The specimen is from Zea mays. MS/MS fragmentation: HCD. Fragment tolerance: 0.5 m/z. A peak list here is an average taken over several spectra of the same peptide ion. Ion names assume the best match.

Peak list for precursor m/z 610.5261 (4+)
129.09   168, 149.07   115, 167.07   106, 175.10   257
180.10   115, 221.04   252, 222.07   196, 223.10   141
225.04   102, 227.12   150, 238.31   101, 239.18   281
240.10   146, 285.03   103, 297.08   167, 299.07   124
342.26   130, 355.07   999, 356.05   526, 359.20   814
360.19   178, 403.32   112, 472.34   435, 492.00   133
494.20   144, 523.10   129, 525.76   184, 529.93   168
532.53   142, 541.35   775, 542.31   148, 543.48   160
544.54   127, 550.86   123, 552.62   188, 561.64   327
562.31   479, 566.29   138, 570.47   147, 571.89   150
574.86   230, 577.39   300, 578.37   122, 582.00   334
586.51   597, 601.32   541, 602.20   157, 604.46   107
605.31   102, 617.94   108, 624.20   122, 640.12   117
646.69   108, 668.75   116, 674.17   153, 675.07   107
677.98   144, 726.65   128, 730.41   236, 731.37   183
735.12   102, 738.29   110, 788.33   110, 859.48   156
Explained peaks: 175.10 y1; 359.20 y3; 472.34 y4; 601.32 y5; 730.41 y6; 859.48 y7; 604.46 y10²⁺; 668.75 y11²⁺; 788.33 y13²⁺; 239.18 b2-NH3; 541.35 b5-H3PO4; 677.98 b12-H3PO4²⁺; 586.51 prec-H3PO4⁴⁺; 360.19 y3+i; 542.31 b5-H3PO4+i; 602.20 y5+i
Proposed sequence: VRDS[Phospho]TPETHEYGKQ[Deamidated]EEIPSR
Posterior probability: 45%
Lower-ranked matches: VRDST[Phospho]PETHEYGKQ[Deamidated]EEIPSR, probability 45%; VRDSTPET[Phospho]HEYGKQ[Deamidated]EEIPSR, probability 10%